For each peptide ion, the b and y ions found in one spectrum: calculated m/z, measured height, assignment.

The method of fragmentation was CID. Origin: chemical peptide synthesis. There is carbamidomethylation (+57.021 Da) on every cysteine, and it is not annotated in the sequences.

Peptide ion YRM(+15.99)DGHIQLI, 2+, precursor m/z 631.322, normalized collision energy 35
245.186 : 13 "y2+" / 312.197 : 1 "y5++" / 320.131 : 10 "b5++" / 320.172 : 10 "b2+" / 373.245 : 35 "y3+" / 388.661 : 52 "b6++" / 398.222 : 2 "y7++" / 445.203 : 99 "b7++"
467.207 : 6 "b3+" / 486.329 : 20 "y4+" / 509.232 : 999 "b8++" / 565.774 : 968 "b9++" / 582.234 : 76 "b4+" / 623.388 : 17 "y5+" / 639.255 : 8 "b5+" / 680.409 : 36 "y6+"
776.314 : 109 "b6+" / 795.436 : 4 "y7+" / 889.398 : 218 "b7+" / 942.471 : 8 "y8+" / 1017.457 : 30 "b8+" / 1130.541 : 2 "b9+"

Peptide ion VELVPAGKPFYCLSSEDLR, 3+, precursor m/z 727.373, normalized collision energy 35
229.118 : 292 "b2+" / 288.203 : 58 "y2+" / 310.156 : 2 "y5++" / 342.202 : 717 "b3+" / 403.230 : 20 "y3+" / 410.214 : 9 "y7++" / 441.271 : 978 "b4+" / 446.269 : 2 "b9++"
490.229 : 46 "y8++" / 532.273 : 54 "y4+" / 538.324 : 20 "b5+" / 571.761 : 26 "y9++" / 601.334 : 21 "b11++" / 609.361 : 38 "b6+" / 619.305 : 118 "y5+" / 666.382 : 41 "b7+"
681.350 : 153 "b12++" / 693.822 : 20 "y11++" / 706.337 : 223 "y6+" / 737.892 : 17 "b13++" / 757.869 : 36 "y12++" / 781.408 : 56 "b14++" / 794.477 : 26 "b8+" / 819.421 : 121 "y7+"
889.445 : 999 "b16++" / 891.530 : 24 "b9+" / 979.451 : 67 "y8+" / 1003.501 : 37 "b18++" / 1038.598 : 24 "b10+" / 1041.022 : 12 "y18++" / 1142.515 : 7 "y9+" / 1201.662 : 21 "b11+"
1289.583 : 7 "y10+" / 1361.692 : 3 "b12+" / 1386.636 : 15 "y11+" / 1474.776 : 2 "b13+"

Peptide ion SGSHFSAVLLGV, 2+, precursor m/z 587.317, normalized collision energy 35
175.108 : 30 "y2+" / 288.192 : 107 "y3+" / 302.130 : 2 "b6++" / 369.152 : 9 "b4+" / 387.182 : 10 "b8++" / 401.276 : 130 "y4+" / 443.725 : 216 "b9++" / 471.774 : 4 "y9++"
500.267 : 999 "b10++" / 500.344 : 999 "y5+" / 515.290 : 96 "y10++" / 516.220 : 22 "b5+" / 528.777 : 666 "b11++" / 543.801 : 23 "y11++" / 571.381 : 35 "y6+" / 603.252 : 9 "b6+"
658.413 : 12 "y7+" / 674.289 : 32 "b7+" / 773.358 : 235 "b8+" / 805.482 : 15 "y8+" / 886.442 : 528 "b9+" / 999.526 : 251 "b10+" / 1029.573 : 1 "y10+" / 1056.547 : 45 "b11+"
1086.594 : 1 "y11+"

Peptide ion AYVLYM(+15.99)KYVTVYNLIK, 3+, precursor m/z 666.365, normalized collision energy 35
235.108 : 85 "b2+" / 260.197 : 35 "y2+" / 325.697 : 6 "y5++" / 334.176 : 112 "b3+" / 373.281 : 24 "y3+" / 375.231 : 16 "y6++" / 425.755 : 131 "y7++" / 443.231 : 19 "b7++"
447.260 : 67 "b4+" / 475.289 : 49 "y8++" / 487.324 : 101 "y4+" / 524.762 : 264 "b8++" / 556.821 : 17 "y9++" / 574.296 : 781 "b9++" / 610.324 : 77 "b5+" / 624.820 : 300 "b10++"
650.387 : 699 "y5+" / 674.354 : 37 "b11++" / 694.386 : 50 "y11++" / 749.456 : 220 "y6+" / 757.359 : 57 "b6+" / 775.918 : 258 "y12++" / 812.908 : 53 "b13++" / 832.460 : 310 "y13++"
850.503 : 999 "y7+" / 869.450 : 280 "b14++" / 881.994 : 314 "y14++" / 885.454 : 66 "b7+" / 925.992 : 399 "b15++" / 949.572 : 158 "y8+" / 963.526 : 1 "y15++" / 1048.517 : 213 "b8+"
1112.635 : 3 "y9+" / 1147.586 : 110 "b9+" / 1248.633 : 20 "b10+" / 1347.702 : 6 "b11+" / 1510.765 : 1 "b12+" / 1737.892 : 1 "b14+"

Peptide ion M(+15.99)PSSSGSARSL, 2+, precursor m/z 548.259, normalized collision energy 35
219.134 : 76 "y2+" / 245.095 : 748 "b2+" / 267.156 : 3 "y5++" / 332.127 : 163 "b3+" / 339.182 : 21 "y7++" / 375.235 : 228 "y3+" / 382.698 : 7 "y8++" / 419.159 : 122 "b4+"
426.215 : 37 "y9++" / 439.195 : 206 "b9++" / 446.272 : 418 "y4+" / 474.741 : 244 "y10++" / 482.711 : 264 "b10++" / 506.192 : 118 "b5+" / 533.304 : 277 "y5+" / 563.213 : 24 "b6+"
590.326 : 776 "y6+" / 650.245 : 22 "b7+" / 677.358 : 655 "y7+" / 721.282 : 24 "b8+" / 764.390 : 903 "y8+" / 851.422 : 999 "y9+" / 877.383 : 40 "b9+" / 948.474 : 157 "y10+"
964.415 : 4 "b10+"

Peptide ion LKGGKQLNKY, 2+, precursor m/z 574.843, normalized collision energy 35
182.081 : 14 "y1+" / 242.186 : 141 "b2+" / 299.208 : 12 "b3+" / 310.176 : 98 "y2+" / 356.229 : 10 "b4+" / 397.232 : 3 "y6++" / 420.259 : 16 "b8++" / 424.219 : 57 "y3+"
454.253 : 76 "y8++" / 484.306 : 999 "b9++" / 484.324 : 999 "b5+" / 518.301 : 215 "y9++" / 537.303 : 55 "y4+" / 612.383 : 20 "b6+" / 665.362 : 33 "y5+" / 725.467 : 125 "b7+"
793.457 : 21 "y6+" / 839.510 : 177 "b8+" / 850.478 : 25 "y7+" / 907.500 : 679 "y8+" / 967.605 : 12 "b9+"

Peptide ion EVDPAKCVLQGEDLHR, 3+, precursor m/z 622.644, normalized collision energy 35
175.119 : 9 "y1+" / 213.135 : 21 "y3++" / 229.118 : 40 "b2+" / 270.648 : 46 "y4++" / 312.178 : 83 "y2+" / 335.169 : 15 "y5++" / 344.145 : 41 "b3+" / 363.680 : 112 "y6++"
400.684 : 37 "b7++" / 425.262 : 126 "y3+" / 427.709 : 248 "y7++" / 441.198 : 110 "b4+" / 450.218 : 141 "b8++" / 484.251 : 196 "y8++" / 506.760 : 84 "b9++" / 512.235 : 74 "b5+"
533.786 : 58 "y9++" / 540.289 : 218 "y4+" / 570.790 : 65 "b10++" / 599.300 : 67 "b11++" / 613.801 : 491 "y10++" / 640.330 : 30 "b6+" / 663.822 : 34 "b12++" / 669.331 : 340 "y5+"
677.848 : 114 "y11++" / 713.367 : 106 "y12++" / 721.335 : 48 "b13++" / 726.353 : 926 "y6+" / 761.893 : 999 "y13++" / 800.361 : 76 "b7+" / 819.407 : 918 "y14++" / 846.406 : 174 "b15++"
854.411 : 426 "y7+" / 868.941 : 18 "y15++" / 899.429 : 181 "b8+" / 967.496 : 62 "y8+" / 1012.513 : 107 "b9+" / 1140.572 : 15 "b10+" / 1197.593 : 3 "b11+" / 1226.595 : 6 "y10+"
1326.636 : 4 "b12+" / 1354.690 : 9 "y11+" / 1425.727 : 2 "y12+" / 1554.747 : 5 "b14+"

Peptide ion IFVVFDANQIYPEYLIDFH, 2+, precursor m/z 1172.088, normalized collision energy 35
360.228 : 7 "b3+" / 418.172 : 50 "y3+" / 459.297 : 10 "b4+" / 531.256 : 35 "y4+" / 598.785 : 2 "y9++" / 606.365 : 11 "b5+" / 644.340 : 44 "y5+" / 655.327 : 4 "y10++"
719.356 : 3 "y11++" / 721.392 : 14 "b6+" / 776.378 : 6 "y12++" / 792.429 : 20 "b7+" / 807.404 : 44 "y6+" / 869.410 : 7 "y14++" / 906.472 : 23 "b8+" / 936.446 : 20 "y7+"
992.478 : 8 "y16++" / 1033.499 : 584 "y8+" / 1034.531 : 999 "b9+" / 1115.546 : 7 "y18++" / 1147.615 : 178 "b10+" / 1196.562 : 374 "y9+" / 1309.646 : 83 "y10+" / 1310.678 : 353 "b11+"
1407.731 : 3 "b12+" / 1437.705 : 19 "y11+" / 1536.773 : 14 "b13+" / 1551.748 : 24 "y12+" / 1622.785 : 11 "y13+" / 1699.837 : 6 "b14+" / 1737.812 : 11 "y14+" / 1812.921 : 4 "b15+"
1884.880 : 5 "y15+" / 1926.005 : 5 "b16+"